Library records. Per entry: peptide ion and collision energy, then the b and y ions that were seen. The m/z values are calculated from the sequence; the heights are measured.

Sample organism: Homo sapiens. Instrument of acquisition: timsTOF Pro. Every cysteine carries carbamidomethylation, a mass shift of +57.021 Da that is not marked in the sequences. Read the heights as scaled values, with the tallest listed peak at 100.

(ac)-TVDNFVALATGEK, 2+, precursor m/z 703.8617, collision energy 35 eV
243.134	26	b2
333.177	65	y3
358.161	41	b3
434.225	46	y4
472.204	67	b4
505.262	25	y5
618.346	100	y6
619.272	61	b5
689.383	77	y7
788.451	81	y8
789.378	53	b7
935.520	68	y9
1049.563	11	y10
1164.589	41	y11

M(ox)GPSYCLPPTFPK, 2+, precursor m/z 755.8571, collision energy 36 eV
244.166	64	y2
302.117	93	b3
389.149	51	b4
552.212	85	b5
686.387	100	y6
712.243	72	b6
799.471	58	y7
825.327	90	b7
959.502	57	y8
1267.549	16	b11

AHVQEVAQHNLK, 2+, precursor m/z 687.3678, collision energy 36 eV
209.103	36	b2
260.197	37	y2
308.172	100	b3
374.240	24	y3
436.230	52	b4
511.299	51	y4
565.273	62	b5
639.357	42	y5
664.341	30	b6
710.394	73	y6
735.378	5	b7
809.463	53	y7
863.437	12	b8
938.505	24	y8
1000.496	24	b9
1066.564	73	y9
1165.632	23	y10
1227.623	11	b11

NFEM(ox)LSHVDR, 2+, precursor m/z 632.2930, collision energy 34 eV
391.161	31	b3
526.273	21	y4
613.305	100	y5
651.281	20	b5
726.389	20	y6
738.313	21	b6
873.425	4	y7
1002.467	10	y8

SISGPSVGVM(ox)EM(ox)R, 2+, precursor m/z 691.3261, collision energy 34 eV
288.155	9	b3
322.154	12	y2
442.230	18	b5
451.197	6	y3
529.262	11	b6
598.232	23	y4
628.330	9	b7
685.352	23	b8
697.301	10	y5
754.322	100	y6
853.391	7	y7
931.455	11	b10
940.423	18	y8
1037.475	10	y9
1094.497	13	y10
1181.529	13	y11

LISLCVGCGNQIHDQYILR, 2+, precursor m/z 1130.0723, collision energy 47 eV
401.287	34	y3
564.350	84	y4
692.409	21	y5
807.436	100	y6
944.495	45	y7
1057.579	17	y8
1074.507	88	b10
1202.566	71	b11
1356.702	59	y11

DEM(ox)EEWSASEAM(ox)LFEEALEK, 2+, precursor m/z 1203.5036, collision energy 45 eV
276.155	7	y2
389.239	42	y3
392.112	31	b3
460.277	54	y4
521.155	58	b4
589.319	100	y5
650.197	71	b5
718.362	43	y6
836.277	53	b6
865.430	43	y7
923.309	51	b7
978.514	48	y8
994.346	34	b8
1081.378	16	b9
1125.550	45	y9
1196.587	25	y10
1210.421	28	b10
1281.458	14	b11
1325.629	12	y11
1412.661	27	y12
1428.493	20	b12
1483.698	24	y13
1541.577	6	b13
1570.730	15	y14

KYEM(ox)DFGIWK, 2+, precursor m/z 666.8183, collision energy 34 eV
292.166	81	b2
333.192	100	y2
421.208	80	b3
446.276	77	y3
503.298	84	y4
568.244	53	b4
650.366	93	y5
683.271	84	b5
887.360	74	b7
1000.444	90	b8
1041.471	27	y8
1186.524	27	b9
1204.534	26	y9

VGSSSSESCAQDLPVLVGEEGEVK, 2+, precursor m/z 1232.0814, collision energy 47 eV
375.224	63	y3
432.245	11	y4
561.288	33	y5
690.330	62	y6
721.300	32	b8
747.352	100	y7
846.420	23	y8
952.368	30	b10
959.504	42	y9
1080.426	20	b11
1155.626	35	y11
1195.453	23	b12
1383.737	20	y13

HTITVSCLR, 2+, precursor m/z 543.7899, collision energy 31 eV
239.114	54	b2
288.203	42	y2
352.198	42	b3
448.234	44	y3
535.266	72	y4
634.334	50	y5
639.346	28	b6
735.382	100	y6
799.377	41	b7
848.466	57	y7
912.461	36	b8
949.514	62	y8

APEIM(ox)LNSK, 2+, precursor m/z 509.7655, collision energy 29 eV
234.145	28	y2
298.140	29	b3
348.188	32	y3
461.272	46	y4
558.259	10	b5
608.307	100	y5
671.343	14	b6
721.391	59	y6
850.434	23	y7
947.487	18	y8